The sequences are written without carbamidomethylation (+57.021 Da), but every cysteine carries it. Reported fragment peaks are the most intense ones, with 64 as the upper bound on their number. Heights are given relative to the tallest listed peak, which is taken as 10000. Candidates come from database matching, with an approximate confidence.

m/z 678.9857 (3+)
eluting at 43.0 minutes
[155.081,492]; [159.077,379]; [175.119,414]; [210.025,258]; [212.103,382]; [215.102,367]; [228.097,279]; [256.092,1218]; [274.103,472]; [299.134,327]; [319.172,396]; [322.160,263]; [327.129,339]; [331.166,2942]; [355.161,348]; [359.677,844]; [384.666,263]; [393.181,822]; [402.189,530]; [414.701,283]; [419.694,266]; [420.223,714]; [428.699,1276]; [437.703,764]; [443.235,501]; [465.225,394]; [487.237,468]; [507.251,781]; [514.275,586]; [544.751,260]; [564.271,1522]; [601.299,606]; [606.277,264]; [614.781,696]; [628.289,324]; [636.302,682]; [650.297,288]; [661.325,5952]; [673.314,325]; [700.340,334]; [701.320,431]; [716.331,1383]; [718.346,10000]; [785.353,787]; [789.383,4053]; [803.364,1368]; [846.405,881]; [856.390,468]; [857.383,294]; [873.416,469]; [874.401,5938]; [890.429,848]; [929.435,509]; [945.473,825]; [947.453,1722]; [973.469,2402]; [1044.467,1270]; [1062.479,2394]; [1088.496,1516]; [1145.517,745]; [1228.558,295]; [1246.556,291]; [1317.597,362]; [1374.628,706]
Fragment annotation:
175.119: y1+ +R
661.325: y4+ +WNW
331.166: y4++
789.383: y5+ +Q
890.429: y6+ +T
716.331: b6+
1145.517: b9+ +KDW
1246.556: b10+ +T
1374.628: b11+ +Q
873.416: y6-NH3+
1228.558: b10-H2O+
614.781: b10-H2O++
673.314: p-NH3+++
Proposed peptide: RVDTN[+0.9840]EKDWTQWNWR (tentative, 40%)

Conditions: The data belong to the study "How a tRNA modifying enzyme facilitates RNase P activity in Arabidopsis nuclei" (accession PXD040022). This one is from Nicotiana benthamiana. The sample: material: leaves; extract: immunoprecipitation. Proteins were proteolysed with trypsin. Instrument for these spectra: Q Exactive.